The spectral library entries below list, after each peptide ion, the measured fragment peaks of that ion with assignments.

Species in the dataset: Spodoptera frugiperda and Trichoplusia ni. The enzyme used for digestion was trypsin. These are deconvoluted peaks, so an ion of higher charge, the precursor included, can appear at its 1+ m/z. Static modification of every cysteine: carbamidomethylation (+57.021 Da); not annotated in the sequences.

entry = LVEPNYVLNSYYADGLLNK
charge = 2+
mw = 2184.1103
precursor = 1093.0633
#,Mass,RelativeIntensity [%],ion
1,129.103,5,y1-H2O
2,129.595,2,
3,136.076,4,imm Y
4,137.376,2,
5,144.026,2,
6,185.165,33,a2
7,194.790,3,
8,206.775,3,
9,209.737,3,
10,212.103,48,int PN
11,213.160,28,b2
12,250.119,4,int NY-CO
13,261.157,26,y2
14,278.116,4,int NY
15,286.138,5,int DGL
16,323.134,26,
17,342.201,4,b3
18,347.173,4,
19,374.240,19,y3
20,375.167,70,int PNY
21,429.217,3,
22,446.237,10,
23,458.204,23,
24,458.922,3,
25,470.190,3,
26,474.236,36,int PNYV
27,486.198,10,
28,503.917,4,
29,504.208,5,int EPNY
30,544.344,45,y5
31,557.271,4,
32,570.293,4,
33,585.271,12,
34,587.320,12,int PNYVL
35,588.308,3,
36,603.277,4,
37,643.388,4,
38,659.373,15,y6
39,716.359,5,b6
40,730.410,24,y7
41,816.908,6,y14 2+
42,848.912,3,
43,867.368,4,
44,893.476,28,y8
45,922.973,4,
46,1034.341,3,
47,1056.544,14,y9
48,1057.533,14,
49,1062.015,38,
50,1143.559,42,y10
51,1209.532,3,
52,1240.584,7,y11-NH3
53,1257.605,57,y11
54,1259.592,4,
55,1354.675,5,
56,1370.695,100,y12
57,1372.711,6,
58,1381.642,5,
59,1469.753,36,y13
60,1633.867,6,
61,1843.917,6,y16
62,1844.904,12,
P(correct): 99%